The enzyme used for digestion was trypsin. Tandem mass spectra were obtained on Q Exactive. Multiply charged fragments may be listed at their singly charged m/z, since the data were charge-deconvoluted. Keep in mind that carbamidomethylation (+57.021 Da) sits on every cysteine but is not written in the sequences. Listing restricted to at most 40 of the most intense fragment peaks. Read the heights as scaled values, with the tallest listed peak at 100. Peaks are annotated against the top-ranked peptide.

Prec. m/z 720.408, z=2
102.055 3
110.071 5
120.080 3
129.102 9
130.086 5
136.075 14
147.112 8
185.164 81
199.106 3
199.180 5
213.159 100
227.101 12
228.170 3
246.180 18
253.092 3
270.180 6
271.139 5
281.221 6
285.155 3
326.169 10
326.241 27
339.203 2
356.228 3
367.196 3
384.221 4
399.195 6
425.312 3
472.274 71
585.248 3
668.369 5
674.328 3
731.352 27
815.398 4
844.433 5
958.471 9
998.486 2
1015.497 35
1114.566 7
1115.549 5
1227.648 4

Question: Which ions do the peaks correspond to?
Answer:
y1 +K: 147.112
y2 +V: 246.180
y4 +PE: 472.274
y6 +SD: 674.328
y7 +G: 731.352
y8 +L: 844.433
y9 +N: 958.471
y10 +G: 1015.497
y11 +V: 1114.566
y12 +I: 1227.648
b2 +VI: 213.159
b3 +I: 326.241
b4 +V: 425.312
y1-H2O: 129.102
y1-NH3: 130.086
y2-H2O: 228.170
y10-NH3: 998.486
a2: 185.164
int. PE-CO: 199.106
int. PE: 227.101
int. IVG: 270.180
int. VGN: 271.139
int. GNL: 285.155
int. PEV: 326.169
int. IVGN: 384.221
E immonium: 102.055

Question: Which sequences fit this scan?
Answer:
* VIIVGNLGSDPEVK	near certain